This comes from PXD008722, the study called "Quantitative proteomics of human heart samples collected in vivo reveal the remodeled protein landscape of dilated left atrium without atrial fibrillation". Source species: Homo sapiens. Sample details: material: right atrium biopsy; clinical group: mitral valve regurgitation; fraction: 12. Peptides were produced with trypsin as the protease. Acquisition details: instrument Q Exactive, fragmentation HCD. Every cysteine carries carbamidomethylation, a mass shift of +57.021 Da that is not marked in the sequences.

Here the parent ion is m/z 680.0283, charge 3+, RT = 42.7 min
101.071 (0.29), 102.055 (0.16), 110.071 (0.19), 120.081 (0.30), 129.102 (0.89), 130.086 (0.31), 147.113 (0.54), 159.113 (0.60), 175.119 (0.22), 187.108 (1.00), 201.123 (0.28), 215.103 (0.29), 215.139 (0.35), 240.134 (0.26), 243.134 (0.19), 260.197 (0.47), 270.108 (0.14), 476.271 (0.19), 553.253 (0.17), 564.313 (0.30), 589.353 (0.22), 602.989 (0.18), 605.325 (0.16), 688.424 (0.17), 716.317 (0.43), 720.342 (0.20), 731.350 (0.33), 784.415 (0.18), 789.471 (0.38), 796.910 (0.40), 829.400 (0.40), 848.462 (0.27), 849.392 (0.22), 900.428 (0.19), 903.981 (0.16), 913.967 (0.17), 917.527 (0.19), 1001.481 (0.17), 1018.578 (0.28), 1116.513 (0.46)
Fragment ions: 147.113 = y1+ +K; 260.197 = y2+ +L; 476.271 = y4+ +SE; 589.353 = y5+ +L; 688.424 = y6+ +V; 789.471 = y7+ +T; 917.527 = y8+ +Q; 1018.578 = y9+ +T; 784.415 = y13++; 848.462 = y14++ +K; 215.103 = b2+ +DV; 129.102 = y1-H2O+; 130.086 = y1-NH3+; 903.981 = y15-NH3++; 187.108 = a2+; 101.071 = imm(Q); 102.055 = imm(E)
Best match: DVQKEYEKTQTVLSELK
Reliability: 0.99
Other possibilities: n/a
Molecular formula: C89H148N22O32
Calculated monoisotopic mass: 2037.0630 Da
Mass error: +0.0 ppm
Share of listed intensity explained: 49%
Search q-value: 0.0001
From protein: Sarcolemmal membrane-associated protein (SLMAP, Q14BN4)
Species: Homo sapiens
Residues whose order the peaks leave open: D1-V2, E5-K8, S14-E15